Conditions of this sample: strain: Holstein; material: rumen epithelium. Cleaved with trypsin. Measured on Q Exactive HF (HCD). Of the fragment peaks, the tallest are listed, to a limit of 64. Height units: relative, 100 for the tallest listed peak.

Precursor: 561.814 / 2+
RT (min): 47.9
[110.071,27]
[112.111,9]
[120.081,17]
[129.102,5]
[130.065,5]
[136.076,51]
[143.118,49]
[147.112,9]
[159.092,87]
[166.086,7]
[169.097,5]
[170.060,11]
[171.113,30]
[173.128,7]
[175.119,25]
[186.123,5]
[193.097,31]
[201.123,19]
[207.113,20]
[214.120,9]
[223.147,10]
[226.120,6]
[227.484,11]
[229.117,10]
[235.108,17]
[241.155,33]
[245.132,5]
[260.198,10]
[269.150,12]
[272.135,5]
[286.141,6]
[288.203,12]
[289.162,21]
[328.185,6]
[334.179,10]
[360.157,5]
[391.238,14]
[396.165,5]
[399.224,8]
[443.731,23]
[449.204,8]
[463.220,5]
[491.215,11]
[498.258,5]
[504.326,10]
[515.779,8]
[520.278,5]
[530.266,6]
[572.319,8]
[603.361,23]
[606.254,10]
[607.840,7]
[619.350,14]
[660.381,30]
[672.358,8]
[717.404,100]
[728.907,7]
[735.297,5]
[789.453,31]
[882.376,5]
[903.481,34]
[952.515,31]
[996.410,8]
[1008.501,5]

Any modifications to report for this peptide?
Modifications to report: none.

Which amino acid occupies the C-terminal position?
K, that is, lysine.

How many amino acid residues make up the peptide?
Number of residues: 10.

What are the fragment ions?
147.112: y1 +K, 260.198: y2 +L, 391.238: y3 +M, 504.326: y4 +L, 619.350: y5 +D, 789.453: y7 +AV, 952.515: y8 +Y, 171.113: b2 +AV, 334.179: b3 +Y, 129.102: y1-H2O, 143.118: a2, 286.141: AVD internal, 328.185: VDL internal, 360.157: DLM internal, 399.224: AVDL internal, 449.204: YAVD internal, 136.076: imm Y

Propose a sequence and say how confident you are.
AVYAVDLMLK (prob. 0.99)
Another precursor seems to contribute: GYWGGPAFLR [z=2] - 175.119: y1, 288.203: y2, 603.361: y5, 660.381: y6, 717.404: y7, 903.481: y8